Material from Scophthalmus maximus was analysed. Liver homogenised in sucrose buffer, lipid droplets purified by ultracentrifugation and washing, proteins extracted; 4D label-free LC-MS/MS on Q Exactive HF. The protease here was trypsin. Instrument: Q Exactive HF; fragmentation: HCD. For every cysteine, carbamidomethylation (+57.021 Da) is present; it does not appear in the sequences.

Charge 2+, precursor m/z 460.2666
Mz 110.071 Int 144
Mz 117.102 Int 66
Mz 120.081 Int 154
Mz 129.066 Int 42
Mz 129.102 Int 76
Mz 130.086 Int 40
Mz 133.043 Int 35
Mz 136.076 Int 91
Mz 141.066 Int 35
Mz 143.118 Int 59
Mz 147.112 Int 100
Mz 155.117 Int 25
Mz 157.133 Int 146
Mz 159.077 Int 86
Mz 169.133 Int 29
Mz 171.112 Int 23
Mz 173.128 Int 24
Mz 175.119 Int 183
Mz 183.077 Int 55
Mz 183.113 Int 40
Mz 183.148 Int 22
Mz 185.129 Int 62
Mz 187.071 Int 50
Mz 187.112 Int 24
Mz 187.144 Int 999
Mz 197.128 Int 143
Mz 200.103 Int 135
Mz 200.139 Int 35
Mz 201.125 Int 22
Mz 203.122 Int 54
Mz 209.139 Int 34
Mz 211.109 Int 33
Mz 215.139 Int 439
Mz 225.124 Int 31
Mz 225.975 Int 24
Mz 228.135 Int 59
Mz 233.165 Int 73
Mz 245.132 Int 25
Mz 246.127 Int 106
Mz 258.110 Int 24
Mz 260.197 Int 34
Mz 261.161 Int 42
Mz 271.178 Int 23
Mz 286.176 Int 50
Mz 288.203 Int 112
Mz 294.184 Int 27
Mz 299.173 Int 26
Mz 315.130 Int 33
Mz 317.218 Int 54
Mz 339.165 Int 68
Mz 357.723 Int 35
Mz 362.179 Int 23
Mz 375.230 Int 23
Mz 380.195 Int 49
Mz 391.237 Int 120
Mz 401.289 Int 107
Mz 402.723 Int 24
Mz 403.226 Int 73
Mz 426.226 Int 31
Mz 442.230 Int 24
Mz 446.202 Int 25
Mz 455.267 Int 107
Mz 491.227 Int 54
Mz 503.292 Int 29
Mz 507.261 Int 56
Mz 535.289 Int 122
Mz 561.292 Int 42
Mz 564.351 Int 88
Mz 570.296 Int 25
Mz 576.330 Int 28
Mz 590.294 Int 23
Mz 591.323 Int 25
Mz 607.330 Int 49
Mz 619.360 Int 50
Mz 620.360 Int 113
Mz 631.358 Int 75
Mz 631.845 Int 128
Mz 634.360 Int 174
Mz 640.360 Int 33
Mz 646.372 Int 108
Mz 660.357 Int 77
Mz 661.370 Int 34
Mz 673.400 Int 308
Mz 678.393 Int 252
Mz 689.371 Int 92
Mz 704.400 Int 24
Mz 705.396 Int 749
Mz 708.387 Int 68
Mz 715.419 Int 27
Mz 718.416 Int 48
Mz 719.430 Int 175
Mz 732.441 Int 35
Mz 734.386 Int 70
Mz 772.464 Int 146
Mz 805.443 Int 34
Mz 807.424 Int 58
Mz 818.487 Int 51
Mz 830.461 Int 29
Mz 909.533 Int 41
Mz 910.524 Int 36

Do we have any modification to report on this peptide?
The answer is no.

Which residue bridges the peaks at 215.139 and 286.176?
The difference is 71.037, which corresponds to alanine (A), residue mass 71.037.

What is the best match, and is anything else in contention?
1. TLAVSMGIK: confident, 99%

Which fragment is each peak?
129.102 y1-H2O | 130.086 y1-NH3 | 147.112 y1 | 187.144 a2 | 197.128 b2-H2O | 215.139 b2 | 260.197 y2 | 286.176 b3 | 317.218 y3 | 535.289 y5 | 634.360 y6 | 705.396 y7 | 818.487 y8

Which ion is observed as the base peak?
mz=187.144; ion=a2; description=the first 2 residues (TL), charge 1+, minus CO